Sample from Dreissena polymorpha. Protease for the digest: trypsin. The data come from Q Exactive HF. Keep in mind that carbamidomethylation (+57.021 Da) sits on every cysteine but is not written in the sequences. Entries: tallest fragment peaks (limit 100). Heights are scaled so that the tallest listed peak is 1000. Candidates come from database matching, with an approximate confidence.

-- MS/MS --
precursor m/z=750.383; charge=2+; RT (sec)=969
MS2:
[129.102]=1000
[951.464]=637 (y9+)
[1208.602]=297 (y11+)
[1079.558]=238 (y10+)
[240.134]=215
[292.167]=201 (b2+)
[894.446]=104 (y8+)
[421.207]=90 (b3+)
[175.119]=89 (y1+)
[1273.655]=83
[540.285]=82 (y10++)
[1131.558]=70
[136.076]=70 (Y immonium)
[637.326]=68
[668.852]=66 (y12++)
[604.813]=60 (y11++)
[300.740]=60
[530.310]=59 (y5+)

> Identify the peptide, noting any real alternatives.
YKEKGSYNGLNAR
Reliability: 99%

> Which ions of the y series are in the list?
y1, y5, y8, y9, y10, y11 and y12.